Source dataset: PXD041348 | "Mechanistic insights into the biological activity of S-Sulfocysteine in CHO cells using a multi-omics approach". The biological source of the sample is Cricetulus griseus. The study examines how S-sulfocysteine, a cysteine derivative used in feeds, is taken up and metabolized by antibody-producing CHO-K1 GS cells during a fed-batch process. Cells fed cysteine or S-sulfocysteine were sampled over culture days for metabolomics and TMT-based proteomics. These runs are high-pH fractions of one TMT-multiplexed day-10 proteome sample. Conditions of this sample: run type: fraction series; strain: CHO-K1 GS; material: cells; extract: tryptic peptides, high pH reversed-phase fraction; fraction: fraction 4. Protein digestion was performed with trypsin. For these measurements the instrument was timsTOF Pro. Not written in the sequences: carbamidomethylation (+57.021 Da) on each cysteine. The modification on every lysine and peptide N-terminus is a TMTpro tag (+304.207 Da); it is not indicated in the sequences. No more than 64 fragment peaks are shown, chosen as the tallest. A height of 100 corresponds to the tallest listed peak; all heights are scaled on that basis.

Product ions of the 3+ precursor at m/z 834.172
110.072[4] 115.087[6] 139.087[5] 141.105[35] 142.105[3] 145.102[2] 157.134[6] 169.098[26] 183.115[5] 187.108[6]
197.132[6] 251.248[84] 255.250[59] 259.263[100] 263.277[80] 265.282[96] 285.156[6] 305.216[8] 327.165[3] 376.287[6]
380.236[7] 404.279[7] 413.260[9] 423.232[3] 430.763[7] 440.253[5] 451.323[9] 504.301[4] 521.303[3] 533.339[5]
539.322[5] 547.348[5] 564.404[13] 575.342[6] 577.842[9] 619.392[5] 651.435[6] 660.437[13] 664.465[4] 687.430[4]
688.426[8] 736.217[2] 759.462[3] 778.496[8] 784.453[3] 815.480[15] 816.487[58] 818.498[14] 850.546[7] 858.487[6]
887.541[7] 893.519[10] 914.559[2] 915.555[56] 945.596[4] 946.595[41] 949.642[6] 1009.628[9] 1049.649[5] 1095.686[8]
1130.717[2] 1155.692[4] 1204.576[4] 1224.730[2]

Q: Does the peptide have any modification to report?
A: No reportable modification.

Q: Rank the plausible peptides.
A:
- AAGAIAGVPAASLVTPADVIK: confident

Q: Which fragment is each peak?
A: 451.323 is y(1), 564.404 is y(2), 778.496 is y(4), 946.595 is y(6), 504.301 is b(3), 575.342 is b(4), 688.426 is b(5), 759.462 is b(6), 816.487 is b(7), 915.555 is b(8), 547.348 is a(4), 660.437 is a(5), 327.165 is int(PAAS), 305.216 is cleaved tag

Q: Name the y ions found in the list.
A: y1, y2, y4 and y6.

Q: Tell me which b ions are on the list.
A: b3, b4, b5, b6, b7 and b8.

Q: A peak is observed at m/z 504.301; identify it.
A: The ion b(3) gives the peak at m/z 504.301; it corresponds to the first 3 residues (AAG), charge 1+.